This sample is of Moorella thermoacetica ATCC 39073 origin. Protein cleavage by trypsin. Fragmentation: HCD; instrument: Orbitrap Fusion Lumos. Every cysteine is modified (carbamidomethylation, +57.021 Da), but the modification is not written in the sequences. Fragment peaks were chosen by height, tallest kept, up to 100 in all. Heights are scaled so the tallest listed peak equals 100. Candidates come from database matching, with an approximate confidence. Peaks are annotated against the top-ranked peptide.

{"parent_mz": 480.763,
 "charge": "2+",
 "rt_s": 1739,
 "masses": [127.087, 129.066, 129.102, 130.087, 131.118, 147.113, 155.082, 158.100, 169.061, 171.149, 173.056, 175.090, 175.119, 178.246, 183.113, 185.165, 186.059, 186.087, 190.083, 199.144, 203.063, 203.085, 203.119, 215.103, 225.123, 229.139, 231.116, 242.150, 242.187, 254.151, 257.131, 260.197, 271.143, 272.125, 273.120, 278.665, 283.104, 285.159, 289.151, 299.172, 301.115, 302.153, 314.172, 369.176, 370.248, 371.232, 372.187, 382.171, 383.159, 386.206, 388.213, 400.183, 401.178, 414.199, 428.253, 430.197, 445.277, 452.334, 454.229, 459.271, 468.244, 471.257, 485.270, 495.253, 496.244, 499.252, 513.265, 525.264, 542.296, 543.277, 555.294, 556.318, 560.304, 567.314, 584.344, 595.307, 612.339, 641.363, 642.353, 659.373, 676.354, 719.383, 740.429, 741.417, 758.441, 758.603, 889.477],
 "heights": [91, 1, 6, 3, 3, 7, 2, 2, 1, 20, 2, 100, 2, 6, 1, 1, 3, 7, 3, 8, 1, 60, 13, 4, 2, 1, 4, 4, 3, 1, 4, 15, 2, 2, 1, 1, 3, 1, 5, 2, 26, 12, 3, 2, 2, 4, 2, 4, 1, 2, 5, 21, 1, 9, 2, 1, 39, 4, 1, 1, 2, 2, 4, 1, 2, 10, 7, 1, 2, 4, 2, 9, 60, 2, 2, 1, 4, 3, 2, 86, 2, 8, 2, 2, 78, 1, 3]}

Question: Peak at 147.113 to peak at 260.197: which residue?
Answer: For a gap of 113.084, the match is leucine or isoleucine (L/I), with residue mass 113.084.

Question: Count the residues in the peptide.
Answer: Peptide length = 9 residues.

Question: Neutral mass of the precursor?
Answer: Taking the proton mass 1.00728 off the m/z and then multiplying by 2 gives 959.511 Da.

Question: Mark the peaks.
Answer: 129.102 = y_1-H2O+ | 130.087 = y_1-NH3+ | 147.113 = y_1+ | 171.149 = internal VV-CO | 173.056 = internal DG | 175.090 = a_2+ | 186.087 = internal GQ | 199.144 = internal VV | 203.085 = b_2+ | 203.119 = internal MV-CO | 215.103 = internal VD | 231.116 = internal MV | 242.150 = internal QI | 242.187 = y_2-H2O+ | 260.197 = y_2+ | 272.125 = internal VDG | 299.172 = internal GQI | 301.115 = internal DGQ | 302.153 = b_3+ | 314.172 = internal VVD | 370.248 = y_3-H2O+ | 371.232 = y_3-NH3+ | 400.183 = internal VDGQ | 414.199 = internal DGQI | 428.253 = y_4-NH3+ | 445.277 = y_4+ | 542.296 = y_5-H2O+ | 543.277 = y_5-NH3+ | 560.304 = y_5+ | 641.363 = y_6-H2O+ | 642.353 = y_6-NH3+ | 659.373 = y_6+ | 740.429 = y_7-H2O+ | 741.417 = y_7-NH3+ | 758.441 = y_7+ | 889.477 = y_8+

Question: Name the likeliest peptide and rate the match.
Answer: AMVVDGQIK
Conf.: 0.99
Alternative assignments: none found

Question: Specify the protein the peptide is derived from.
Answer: Respiratory nitrate reductase alpha subunit apoprotein (Moth_1908, Q2RH81), residues 89 to 97 (shared; other genes: 2).

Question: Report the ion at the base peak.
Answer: That peak, m/z 175.090, is a_2+: the first 2 residues (AM), charge 1+, minus CO.